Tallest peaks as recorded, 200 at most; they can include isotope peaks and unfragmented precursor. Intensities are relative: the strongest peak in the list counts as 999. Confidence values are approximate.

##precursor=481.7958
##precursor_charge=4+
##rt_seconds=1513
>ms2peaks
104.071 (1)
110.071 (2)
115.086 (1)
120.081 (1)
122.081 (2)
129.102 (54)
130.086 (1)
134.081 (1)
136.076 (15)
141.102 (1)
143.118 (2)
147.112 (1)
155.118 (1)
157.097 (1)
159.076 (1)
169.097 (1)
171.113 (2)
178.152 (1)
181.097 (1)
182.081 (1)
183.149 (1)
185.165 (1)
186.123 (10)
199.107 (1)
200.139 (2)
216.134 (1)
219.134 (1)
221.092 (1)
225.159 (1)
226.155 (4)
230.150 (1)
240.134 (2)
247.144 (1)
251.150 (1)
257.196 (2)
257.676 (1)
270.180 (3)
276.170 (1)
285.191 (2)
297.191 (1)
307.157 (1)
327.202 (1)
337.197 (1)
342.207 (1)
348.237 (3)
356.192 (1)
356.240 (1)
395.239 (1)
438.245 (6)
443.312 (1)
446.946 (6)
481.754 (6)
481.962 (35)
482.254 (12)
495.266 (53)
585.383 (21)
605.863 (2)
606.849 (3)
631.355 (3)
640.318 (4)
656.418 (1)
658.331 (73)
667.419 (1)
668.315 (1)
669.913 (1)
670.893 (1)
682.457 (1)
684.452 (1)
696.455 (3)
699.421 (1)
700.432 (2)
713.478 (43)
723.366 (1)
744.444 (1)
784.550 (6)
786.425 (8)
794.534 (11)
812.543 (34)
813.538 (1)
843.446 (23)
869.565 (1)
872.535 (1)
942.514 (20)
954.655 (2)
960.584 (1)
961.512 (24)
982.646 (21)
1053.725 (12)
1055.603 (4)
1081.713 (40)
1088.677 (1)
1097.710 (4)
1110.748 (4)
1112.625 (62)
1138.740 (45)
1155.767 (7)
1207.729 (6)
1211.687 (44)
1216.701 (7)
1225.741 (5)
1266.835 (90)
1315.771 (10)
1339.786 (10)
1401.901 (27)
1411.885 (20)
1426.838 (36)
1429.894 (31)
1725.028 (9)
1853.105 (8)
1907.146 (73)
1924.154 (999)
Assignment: AKRTKKVGIVGKYGTRY-(-0.98)
Confidence in the match: 99%
Mods: amidation on the C-terminus
Elemental formula: C87H150N28O21
Monoisotopic mass: 1923.1530 Da
Error: +0.6 ppm
Backbone bonds with an ion: 15 of 16
Order taken from the database: T4-K5
Fragment assignments: 136.076 is imm(Y), 181.097 is y1, 200.139 is b2, 270.180 is internal-VGI, 285.191 is internal-KVG, 327.202 is internal-GIVG, 337.197 is y2, 348.237 is b6-18(2+), 356.240 is b3, 438.245 is y3, 495.266 is y4, 585.383 is b5, 640.318 is y5-18, 658.331 is y5, 696.455 is b6-17, 713.478 is b6, 784.550 is a7, 786.425 is y6, 794.534 is b7-18, 812.543 is b7, 843.446 is y7, 869.565 is b8, 872.535 is b16(2+), 942.514 is y8, 954.655 is a9, 982.646 is b9, 1053.725 is a10, 1055.603 is y9, 1081.713 is b10, 1110.748 is a11, 1112.625 is y10, 1138.740 is b11, 1211.687 is y11, 1266.835 is b12, 1339.786 is y12, 1401.901 is a13, 1411.885 is b13-18, 1429.894 is b13, 1725.028 is y15, 1853.105 is y16, 1924.154 is precursor

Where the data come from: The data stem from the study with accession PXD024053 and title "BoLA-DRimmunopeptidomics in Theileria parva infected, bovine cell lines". Biological source: Bos taurus. Peptides analyzed as is, no protease digest.